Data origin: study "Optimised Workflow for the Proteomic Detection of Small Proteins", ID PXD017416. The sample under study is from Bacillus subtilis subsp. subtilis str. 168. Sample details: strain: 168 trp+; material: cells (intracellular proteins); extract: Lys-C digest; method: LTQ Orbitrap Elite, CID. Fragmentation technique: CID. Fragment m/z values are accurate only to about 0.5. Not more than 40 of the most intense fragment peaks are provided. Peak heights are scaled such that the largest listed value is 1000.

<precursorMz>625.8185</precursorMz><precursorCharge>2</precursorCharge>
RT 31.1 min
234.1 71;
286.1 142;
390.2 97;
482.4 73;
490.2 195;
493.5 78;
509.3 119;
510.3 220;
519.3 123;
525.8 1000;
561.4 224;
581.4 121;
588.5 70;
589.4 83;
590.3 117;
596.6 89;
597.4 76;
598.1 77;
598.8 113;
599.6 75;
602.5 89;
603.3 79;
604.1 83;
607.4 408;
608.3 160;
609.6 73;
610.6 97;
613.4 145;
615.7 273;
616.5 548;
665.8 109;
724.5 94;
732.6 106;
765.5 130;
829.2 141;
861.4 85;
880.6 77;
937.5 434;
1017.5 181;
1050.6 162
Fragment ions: 234.1 [y2]; 390.2 [y4]; 519.3 [y5]; 525.8 [y10(2+)]; 616.5 [prec-18(2+)]; 765.5 [y7]; 861.4 [b8]; 880.6 [y8]; 937.5 [y9]; 1017.5 [b10]; 1050.6 [y10]
Matches:
1. SLLGN(deam)M(ox)VEGVSK (confident, 98%)
Modifications: deamidation on N5 and oxidation on M6; Monoisotopic mass: 1249.6224 Da; Residues whose order the peaks leave open: S1-L2, M6-V7, G9-V10, S11-K12